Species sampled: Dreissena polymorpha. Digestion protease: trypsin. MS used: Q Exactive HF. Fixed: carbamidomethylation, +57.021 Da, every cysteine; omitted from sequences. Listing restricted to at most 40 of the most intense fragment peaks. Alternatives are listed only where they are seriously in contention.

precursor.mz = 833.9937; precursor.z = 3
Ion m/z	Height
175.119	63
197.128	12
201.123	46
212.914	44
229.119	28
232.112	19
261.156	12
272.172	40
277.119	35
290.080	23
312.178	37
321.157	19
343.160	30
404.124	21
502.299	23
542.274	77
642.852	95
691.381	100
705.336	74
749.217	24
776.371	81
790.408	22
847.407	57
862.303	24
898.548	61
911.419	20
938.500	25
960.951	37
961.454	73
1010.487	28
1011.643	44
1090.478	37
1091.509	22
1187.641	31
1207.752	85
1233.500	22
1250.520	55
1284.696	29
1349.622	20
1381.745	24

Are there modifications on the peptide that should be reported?
No modification to report.

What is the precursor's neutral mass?
(m/z − 1.00728) × 3 = 2498.959 Da.

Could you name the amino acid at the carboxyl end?
R, arginine.

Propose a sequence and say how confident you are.
WDDGCDLECVCENAAYGFYR (prob. 99%)

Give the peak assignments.
y1 175.119, y4 542.274, y5 705.336, y6 776.371, y7 847.407, y8 961.454, y9 1090.478, y10 1250.520, b6 749.217, b7 862.303, y2-NH3 321.157, y10-NH3 1233.500, int. CEN 404.124

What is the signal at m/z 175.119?
m/z 175.119 = y1; the last residue (R), charge 1+.

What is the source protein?
Uncharacterized protein (DPMN_176532, A0A9D4E9N2), residues 1239 to 1258.

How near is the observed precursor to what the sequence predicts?
By calculation the m/z is 833.9928, which means an error of +1.1 ppm.